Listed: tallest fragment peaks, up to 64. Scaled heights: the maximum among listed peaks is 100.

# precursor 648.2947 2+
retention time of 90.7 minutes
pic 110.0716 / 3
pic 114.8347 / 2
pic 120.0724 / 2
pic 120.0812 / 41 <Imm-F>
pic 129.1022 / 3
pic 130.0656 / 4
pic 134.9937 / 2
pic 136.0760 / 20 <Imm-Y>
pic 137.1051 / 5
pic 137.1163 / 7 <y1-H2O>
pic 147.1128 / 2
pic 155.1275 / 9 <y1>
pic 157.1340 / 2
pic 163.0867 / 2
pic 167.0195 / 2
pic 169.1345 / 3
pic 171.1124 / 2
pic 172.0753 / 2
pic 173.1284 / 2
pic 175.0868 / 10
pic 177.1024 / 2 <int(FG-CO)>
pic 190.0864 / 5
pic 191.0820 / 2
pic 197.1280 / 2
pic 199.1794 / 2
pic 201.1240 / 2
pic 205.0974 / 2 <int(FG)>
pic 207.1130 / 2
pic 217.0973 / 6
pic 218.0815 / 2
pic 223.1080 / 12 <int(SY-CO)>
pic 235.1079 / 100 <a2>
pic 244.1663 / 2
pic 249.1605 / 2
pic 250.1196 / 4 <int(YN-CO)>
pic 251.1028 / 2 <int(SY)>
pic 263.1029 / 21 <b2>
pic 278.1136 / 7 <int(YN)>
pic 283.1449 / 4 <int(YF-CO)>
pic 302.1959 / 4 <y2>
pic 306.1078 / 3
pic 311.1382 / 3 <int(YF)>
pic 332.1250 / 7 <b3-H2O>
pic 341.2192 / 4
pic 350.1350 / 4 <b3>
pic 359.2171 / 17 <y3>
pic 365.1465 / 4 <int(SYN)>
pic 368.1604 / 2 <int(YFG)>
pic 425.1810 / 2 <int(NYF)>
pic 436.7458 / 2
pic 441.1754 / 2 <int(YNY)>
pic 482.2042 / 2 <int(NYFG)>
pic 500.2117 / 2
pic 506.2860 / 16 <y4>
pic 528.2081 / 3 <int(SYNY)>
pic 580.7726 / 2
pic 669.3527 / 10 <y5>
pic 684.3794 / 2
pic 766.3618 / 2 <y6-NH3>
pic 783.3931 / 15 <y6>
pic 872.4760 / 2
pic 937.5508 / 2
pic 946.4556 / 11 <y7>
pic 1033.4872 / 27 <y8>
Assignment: DFSYNYFGFK[Label:13C(6)15N(2)] (0.99)
Modified residues: a heavy SILAC label on K10
Formula: C58[13C]6H78N10[15N]2O17
Monoisotopic mass: 1294.5750 Da
Intensity explained: 79%
Bond coverage: 8 of 9
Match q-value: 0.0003

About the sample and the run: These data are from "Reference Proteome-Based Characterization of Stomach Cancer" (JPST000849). Origin (species): Homo sapiens. Quantitative proteomic characterization of stomach (gastric) cancer cell lines using a SILAC-labelled reference proteome as an internal standard. Several gastric cancer cell lines (SNU-1, SNU-5, SNU-16, MKN-45, MKN-74) were analysed with replicates and peptide fractionation. Sample details: strain: SNU-1; material: cells; health: stomach cancer; fraction: fraction 7. Proteolytic enzyme: trypsin. Instrument = Q Exactive; fragmentation = HCD.